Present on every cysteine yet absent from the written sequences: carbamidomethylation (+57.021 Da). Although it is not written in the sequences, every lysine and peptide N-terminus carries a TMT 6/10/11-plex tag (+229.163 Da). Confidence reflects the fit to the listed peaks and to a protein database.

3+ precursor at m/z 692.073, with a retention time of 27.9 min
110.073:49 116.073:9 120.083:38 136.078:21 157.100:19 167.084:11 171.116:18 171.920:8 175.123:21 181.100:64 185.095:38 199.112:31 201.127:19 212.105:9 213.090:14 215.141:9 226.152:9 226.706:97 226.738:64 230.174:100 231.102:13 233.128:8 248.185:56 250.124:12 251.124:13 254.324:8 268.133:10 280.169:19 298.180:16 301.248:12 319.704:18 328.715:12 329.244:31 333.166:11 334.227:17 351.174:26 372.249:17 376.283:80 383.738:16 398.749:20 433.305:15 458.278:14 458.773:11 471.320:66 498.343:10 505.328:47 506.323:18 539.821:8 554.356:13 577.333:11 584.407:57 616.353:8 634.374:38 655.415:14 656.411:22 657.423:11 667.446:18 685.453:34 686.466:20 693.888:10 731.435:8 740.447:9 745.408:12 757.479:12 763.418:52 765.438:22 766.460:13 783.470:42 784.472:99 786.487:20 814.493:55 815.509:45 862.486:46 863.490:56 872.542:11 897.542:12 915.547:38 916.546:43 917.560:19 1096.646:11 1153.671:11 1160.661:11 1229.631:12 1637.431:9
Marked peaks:
m/z 376.28: y1+
m/z 505.33: y2+
m/z 634.37: y3+
m/z 763.42: y4+
m/z 862.49: y5+
m/z 372.25: b2+
m/z 471.32: b3+
m/z 584.41: b4+
m/z 685.45: b5+
m/z 814.49: b6+
m/z 915.55: b7+
m/z 616.35: y3-H2O+
m/z 745.41: y4-H2O+
m/z 667.45: b5-H2O+
m/z 897.54: b7-H2O+
m/z 280.17: int PTV-H2O
m/z 298.18: int PTV
m/z 230.17: cleaved tag
m/z 506.32: y2+ isotope
m/z 686.47: b5+ isotope
m/z 815.51: b6+ isotope
m/z 916.55: b7+ isotope
m/z 917.56: b7+ 2nd isotope
Putative peptide: AAVITETPTVVEEEK, 99%
Mods: only the fixed ones | Theoretical neutral mass: 2073.1611 Da | Bond coverage: 11 of 14 | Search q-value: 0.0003 | Protein match: Cytosolic calcium-binding protein 3 (CCaP3, Q9LX34) | Neutral mass: 2073.197 Da

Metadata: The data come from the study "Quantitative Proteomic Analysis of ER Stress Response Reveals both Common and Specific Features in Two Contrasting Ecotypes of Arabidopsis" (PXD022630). Organism of origin: Arabidopsis thaliana. Sample details: material: whole seedlings. Digest: trypsin. The peptide ions were fragmented by HCD; the mass spectrometer was Q Exactive.